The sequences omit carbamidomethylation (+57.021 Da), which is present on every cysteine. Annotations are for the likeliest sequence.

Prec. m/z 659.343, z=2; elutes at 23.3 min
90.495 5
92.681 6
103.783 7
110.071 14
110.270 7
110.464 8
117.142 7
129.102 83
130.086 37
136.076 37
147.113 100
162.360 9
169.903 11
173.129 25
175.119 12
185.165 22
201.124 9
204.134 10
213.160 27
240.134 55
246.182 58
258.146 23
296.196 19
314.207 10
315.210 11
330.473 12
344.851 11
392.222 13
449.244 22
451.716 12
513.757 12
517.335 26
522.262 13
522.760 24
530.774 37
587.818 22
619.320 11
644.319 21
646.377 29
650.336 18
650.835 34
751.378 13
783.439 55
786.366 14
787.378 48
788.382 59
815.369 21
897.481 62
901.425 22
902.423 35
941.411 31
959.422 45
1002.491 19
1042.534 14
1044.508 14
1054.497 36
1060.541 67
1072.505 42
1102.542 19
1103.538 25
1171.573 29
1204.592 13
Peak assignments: 147.113 is y1; 129.102 is y1-H2O; 1060.541 is y9; 897.481 is y8; 246.182 is y2; 783.439 is y7; 240.134 is b3-H2O; 959.422 is b9; 1072.505 is b10; 130.086 is y1-NH3; 136.076 is Imm-Y; 530.774 is y9^2; 1054.497 is b10-H2O; 650.835 is p-NH3^2; 941.411 is b9-H2O; 1171.573 is b11; 646.377 is y6; 213.160 is internal-IV; 517.335 is y5; 173.129 is internal-SI-CO; 258.146 is b3; 449.244 is y8^2; 185.165 is internal-IV-CO; 296.196 is internal-TIV-H2O; 650.336 is p-H2O^2; 110.071 is Imm-H; 1042.534 is y9-H2O; 1044.508 is a10; 392.222 is y7^2; 522.262 is y9-NH3^2; 314.207 is internal-TIV; 201.124 is internal-SI
Hits:
  GSIYNHEGTIVK, 99%
PTMs: none | Formula: C58H92N16O19 | Cleavages seen: 8 of 11 | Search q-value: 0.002 | Observed mass: 1316.671 Da

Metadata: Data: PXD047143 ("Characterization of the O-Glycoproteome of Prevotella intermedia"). This sample is of Prevotella intermedia ATCC 25611 = DSM 20706 origin. Sample conditions: strain: ATCC 25611. For digestion, trypsin was used. The experiment used Orbitrap Fusion Lumos as its mass spectrometer.